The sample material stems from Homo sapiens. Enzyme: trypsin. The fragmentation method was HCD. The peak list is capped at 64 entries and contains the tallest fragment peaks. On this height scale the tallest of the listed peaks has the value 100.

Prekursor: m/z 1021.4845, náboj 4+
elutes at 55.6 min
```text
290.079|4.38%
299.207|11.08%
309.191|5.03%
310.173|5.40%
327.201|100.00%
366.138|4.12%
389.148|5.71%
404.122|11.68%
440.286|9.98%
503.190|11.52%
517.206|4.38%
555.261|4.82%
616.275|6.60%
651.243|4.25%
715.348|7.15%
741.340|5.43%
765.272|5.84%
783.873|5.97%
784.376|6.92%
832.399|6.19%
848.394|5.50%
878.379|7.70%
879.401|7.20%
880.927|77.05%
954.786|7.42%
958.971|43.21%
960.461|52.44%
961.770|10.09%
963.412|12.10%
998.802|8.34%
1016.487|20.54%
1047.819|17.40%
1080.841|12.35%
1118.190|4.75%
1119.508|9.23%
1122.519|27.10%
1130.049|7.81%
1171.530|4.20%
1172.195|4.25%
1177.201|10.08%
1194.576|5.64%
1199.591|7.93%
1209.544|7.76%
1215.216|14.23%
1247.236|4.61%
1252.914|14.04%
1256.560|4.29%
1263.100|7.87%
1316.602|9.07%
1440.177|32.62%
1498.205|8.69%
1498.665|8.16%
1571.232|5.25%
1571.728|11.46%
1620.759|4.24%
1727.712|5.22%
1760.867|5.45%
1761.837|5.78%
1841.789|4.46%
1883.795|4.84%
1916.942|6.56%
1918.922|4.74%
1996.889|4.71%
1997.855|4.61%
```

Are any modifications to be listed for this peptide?
Yes, list carbamidomethylation on C6 and deamidation on N18.

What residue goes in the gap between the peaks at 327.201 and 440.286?
A residue mass of 113.084, that of leucine or isoleucine (L/I), matches the observed gap of 113.085.

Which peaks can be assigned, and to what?
m/z 555.261: y5
m/z 741.340: y6
m/z 1122.519: y9
m/z 1316.602: y11
m/z 715.348: y12^2+
m/z 783.873: y13^2+
m/z 832.399: y14^2+
m/z 1760.867: y15
m/z 880.927: y15^2+
m/z 1916.942: y17
m/z 958.971: y17^2+
m/z 1016.487: y18^2+
m/z 1130.049: y20^2+
m/z 1194.576: y21^2+
m/z 1263.100: y22^2+
m/z 1440.177: y25^2+
m/z 960.461: y25^3+
m/z 998.802: y26^3+
m/z 1571.232: y27^2+
m/z 1047.819: y27^3+
m/z 1620.759: y28^2+
m/z 1080.841: y28^3+
m/z 1177.201: y30^3+
m/z 1215.216: y31^3+
m/z 1252.914: y32^3+
m/z 327.201: b3
m/z 440.286: b4
m/z 848.394: b14^2+
m/z 309.191: b3-18
m/z 310.173: b3-17
m/z 299.207: a3
m/z 290.079: int C[+57.0215]E
m/z 389.148: int C[+57.0215]EV
m/z 404.122: int NC[+57.0215]E
m/z 503.190: int NC[+57.0215]EV
m/z 517.206: int INC[+57.0215]E
m/z 784.376: y13^2+ iso1
m/z 1571.728: y27^2+ iso1

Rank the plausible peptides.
{"NLVINC[+57.0215]EVFDPQEHENIN[+0.9840]GVPPHLGHPFHWGGHER": 0.99}

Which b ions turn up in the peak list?
b3, b4 and b14.

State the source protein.
Histidine-rich glycoprotein (HRG, P04196), residues 236 to 270.